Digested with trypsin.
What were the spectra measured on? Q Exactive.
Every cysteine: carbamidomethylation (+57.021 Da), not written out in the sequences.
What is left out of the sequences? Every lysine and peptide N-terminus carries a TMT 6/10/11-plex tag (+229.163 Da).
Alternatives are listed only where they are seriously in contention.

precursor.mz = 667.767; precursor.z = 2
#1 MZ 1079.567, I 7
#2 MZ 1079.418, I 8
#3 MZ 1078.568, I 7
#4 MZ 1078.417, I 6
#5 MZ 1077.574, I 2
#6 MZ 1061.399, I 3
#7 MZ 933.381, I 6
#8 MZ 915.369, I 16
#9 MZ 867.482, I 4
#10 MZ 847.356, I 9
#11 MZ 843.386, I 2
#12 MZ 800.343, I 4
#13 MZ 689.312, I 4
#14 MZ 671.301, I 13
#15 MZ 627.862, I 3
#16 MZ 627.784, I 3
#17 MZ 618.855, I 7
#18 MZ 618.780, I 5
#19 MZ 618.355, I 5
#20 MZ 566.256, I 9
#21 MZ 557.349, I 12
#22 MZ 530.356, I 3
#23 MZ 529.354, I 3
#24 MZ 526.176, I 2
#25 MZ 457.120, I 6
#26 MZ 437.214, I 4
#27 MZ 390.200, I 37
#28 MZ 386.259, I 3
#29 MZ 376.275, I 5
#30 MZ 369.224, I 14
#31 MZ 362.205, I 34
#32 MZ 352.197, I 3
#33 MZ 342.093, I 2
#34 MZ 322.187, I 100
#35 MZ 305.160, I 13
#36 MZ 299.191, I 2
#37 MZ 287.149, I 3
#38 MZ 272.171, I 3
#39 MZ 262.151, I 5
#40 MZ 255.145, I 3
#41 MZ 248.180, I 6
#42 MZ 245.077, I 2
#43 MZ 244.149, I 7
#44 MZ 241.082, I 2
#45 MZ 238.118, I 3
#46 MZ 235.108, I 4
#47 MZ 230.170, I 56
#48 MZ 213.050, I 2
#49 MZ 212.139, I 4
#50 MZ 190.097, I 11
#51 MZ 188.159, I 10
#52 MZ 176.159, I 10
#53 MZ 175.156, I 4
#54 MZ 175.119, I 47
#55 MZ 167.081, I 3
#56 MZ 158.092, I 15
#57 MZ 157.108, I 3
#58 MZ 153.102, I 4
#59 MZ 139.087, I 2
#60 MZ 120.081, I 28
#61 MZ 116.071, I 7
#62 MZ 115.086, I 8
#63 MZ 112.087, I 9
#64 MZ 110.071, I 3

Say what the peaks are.
175.119 y1+ +R, 322.187 y2+ +F, 437.214 y3+ +D, 566.256 y4+ +E, 390.200 b1+ +C, 157.108 y1-H2O+, 158.092 y1-NH3+, 305.160 y2-NH3+, 847.356 y7-H3PO4+, 671.301 b4-H3PO4+, 800.343 b5-H3PO4+, 915.369 b6-H3PO4+, 362.205 a1+, 618.780 parent-H3PO4++, 245.077 internal-DE, 112.087 R-NH3 immonium, 120.081 F immonium, 230.170 whole tag

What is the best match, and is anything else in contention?
1) CPS[Phospho]DEDFR: very high, 99%

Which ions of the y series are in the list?
y1, y2, y3 and y4.

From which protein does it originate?
RNA-binding protein 12B (RBM12B, Q8IXT5), residues 837 to 844.